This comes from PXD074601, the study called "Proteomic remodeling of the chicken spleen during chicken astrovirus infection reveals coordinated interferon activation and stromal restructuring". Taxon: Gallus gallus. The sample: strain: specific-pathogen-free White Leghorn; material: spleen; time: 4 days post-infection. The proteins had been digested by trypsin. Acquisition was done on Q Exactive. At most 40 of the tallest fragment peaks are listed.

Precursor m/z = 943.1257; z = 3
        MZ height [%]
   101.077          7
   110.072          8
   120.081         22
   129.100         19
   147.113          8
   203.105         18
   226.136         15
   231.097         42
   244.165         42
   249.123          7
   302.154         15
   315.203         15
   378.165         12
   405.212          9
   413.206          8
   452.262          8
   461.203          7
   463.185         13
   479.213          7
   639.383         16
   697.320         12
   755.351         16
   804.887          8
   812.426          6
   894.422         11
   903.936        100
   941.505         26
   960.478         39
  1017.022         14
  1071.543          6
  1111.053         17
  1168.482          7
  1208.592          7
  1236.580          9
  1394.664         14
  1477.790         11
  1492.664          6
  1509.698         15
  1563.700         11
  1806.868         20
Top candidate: TEFTQGMILPTVN(deam)GEHMETAPQVAPK - confident
Modified residues: deamidation on N13 | Theoretical neutral mass: 2826.3568 Da | Precursor mass error: -0.5 ppm | Intensity explained: 73% | Bonds covered: 15 of 25 | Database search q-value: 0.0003 | From protein: Activator of 90 kDa heat shock protein ATPase homolog 1 (AHSA1, E1C123) | Organism: Gallus gallus | Order not fixed by the main ion series: T1-E2, G6-M7, P10-T11, G14-H16, M17-A20, P21-V23
Annotation:
m/z 110.07: imm(H)
m/z 120.08: imm(F)
m/z 147.11: y_1
m/z 203.11: a_2
m/z 231.10: b_2
m/z 244.17: y_2
m/z 249.12: int FT
m/z 302.15: int GMI
m/z 315.20: y_3
m/z 378.17: b_3
m/z 461.20: b_4-H2O
m/z 479.21: b_4
m/z 639.38: y_6
m/z 755.35: y_14^2
m/z 804.89: y_15^2
m/z 903.94: y_17^2
m/z 960.48: y_18^2
m/z 1017.02: y_19^2
m/z 1071.54: y_10
m/z 1111.05: y_21^2
m/z 1394.66: y_13
m/z 1492.66: y_14-NH3
m/z 1509.70: y_14
m/z 1806.87: y_17